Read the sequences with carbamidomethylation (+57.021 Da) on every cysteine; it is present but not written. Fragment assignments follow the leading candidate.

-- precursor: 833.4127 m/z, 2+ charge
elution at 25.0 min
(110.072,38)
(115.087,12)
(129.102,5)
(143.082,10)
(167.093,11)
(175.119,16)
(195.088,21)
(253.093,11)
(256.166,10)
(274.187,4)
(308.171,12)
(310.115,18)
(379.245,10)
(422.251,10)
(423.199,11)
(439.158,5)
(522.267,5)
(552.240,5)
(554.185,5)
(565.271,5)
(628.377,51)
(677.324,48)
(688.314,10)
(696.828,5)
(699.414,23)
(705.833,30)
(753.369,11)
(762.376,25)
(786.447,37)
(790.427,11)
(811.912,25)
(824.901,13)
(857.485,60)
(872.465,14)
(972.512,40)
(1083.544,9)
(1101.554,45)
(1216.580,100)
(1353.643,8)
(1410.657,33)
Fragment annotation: 1216.580 is y12, 857.485 is y9, 628.377 is y6, 677.324 is y13^2, 1101.554 is y11, 972.512 is y10, 110.072 is immonium H, 786.447 is y8, 1410.657 is y14, 705.833 is y14^2, 762.376 is y15^2, 699.414 is y7, 195.088 is int(GH), 310.115 is int(GHD), 175.119 is y1, 824.901 is parent-NH3^2, 308.171 is int(IGH), 115.087 is a1, 423.199 is int(IGHD), 753.369 is y15-H2O^2, 253.093 is int(HD), 167.093 is int(GH-CO), 256.166 is b2, 143.082 is b1, 1083.544 is y11-H2O, 1353.643 is y13, 565.271 is b5, 439.158 is int(GHDE), 696.828 is b14^2, 274.187 is y2
Potential peptides:
#1 (carb)-VIGHDEDASAPTGVVR | strong
PTMs: carbamylation on the N-terminus | Calculated monoisotopic mass: 1664.8118 Da | Error: -0.6 ppm | Share of listed intensity explained: 88% | Bonds covered: 12 of 15 | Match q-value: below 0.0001

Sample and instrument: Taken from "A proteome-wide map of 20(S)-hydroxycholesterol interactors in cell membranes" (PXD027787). Organism: Mus musculus. Protein cleavage by trypsin. The peptide ions were fragmented by HCD.